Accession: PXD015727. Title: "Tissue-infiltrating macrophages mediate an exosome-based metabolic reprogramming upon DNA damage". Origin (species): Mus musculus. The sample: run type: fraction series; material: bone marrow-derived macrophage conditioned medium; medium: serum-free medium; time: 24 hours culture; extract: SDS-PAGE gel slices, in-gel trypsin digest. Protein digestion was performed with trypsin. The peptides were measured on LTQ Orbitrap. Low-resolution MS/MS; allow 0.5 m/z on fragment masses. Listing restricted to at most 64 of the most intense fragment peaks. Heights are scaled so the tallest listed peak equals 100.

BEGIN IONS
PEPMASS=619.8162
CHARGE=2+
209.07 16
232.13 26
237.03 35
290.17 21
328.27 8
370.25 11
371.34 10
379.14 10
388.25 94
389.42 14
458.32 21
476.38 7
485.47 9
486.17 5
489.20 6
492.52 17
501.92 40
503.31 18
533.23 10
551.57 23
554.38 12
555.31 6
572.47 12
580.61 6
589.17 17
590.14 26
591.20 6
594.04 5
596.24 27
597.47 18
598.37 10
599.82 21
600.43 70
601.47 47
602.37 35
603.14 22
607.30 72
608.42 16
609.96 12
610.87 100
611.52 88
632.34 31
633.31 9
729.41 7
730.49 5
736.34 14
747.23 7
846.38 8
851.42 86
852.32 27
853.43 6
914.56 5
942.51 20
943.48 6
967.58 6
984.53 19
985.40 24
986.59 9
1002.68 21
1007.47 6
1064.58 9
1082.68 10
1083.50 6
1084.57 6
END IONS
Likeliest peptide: HVAALDEDRGR (0.99)
Modifications: none
Monoisotopic mass: 1237.6163 Da
Mass error: +1.2 ppm
Share of listed intensity explained: 53%
Bond coverage: 9 of 10
Source protein: Hexokinase-3 (Hk3, Q3TRM8)
Location: 255-265
Precursor neutral mass: 1237.618 Da
Order not shown by the fragments: none
Marked peaks: 209.07 a(2) | 232.13 y(2) | 237.03 b(2) | 290.17 b(3)-H2O | 370.25 y(3)-H2O | 379.14 b(4) | 388.25 y(3) | 389.42 y(3) iso1 | 486.17 y(4)-NH3 | 501.92 y(9)^2+ | 503.31 y(4) | 551.57 y(10)^2+ | 607.30 b(6) | 608.42 b(6) iso1 | 610.87 precursor-H2O^2+ | 632.34 y(5) | 633.31 y(5) iso1 | 729.41 y(6)-H2O | 736.34 b(7) | 747.23 y(6) | 851.42 b(8) | 852.32 b(8) iso1 | 914.56 y(8)-NH3 | 984.53 y(9)-H2O | 1007.47 b(9) | 1064.58 b(10)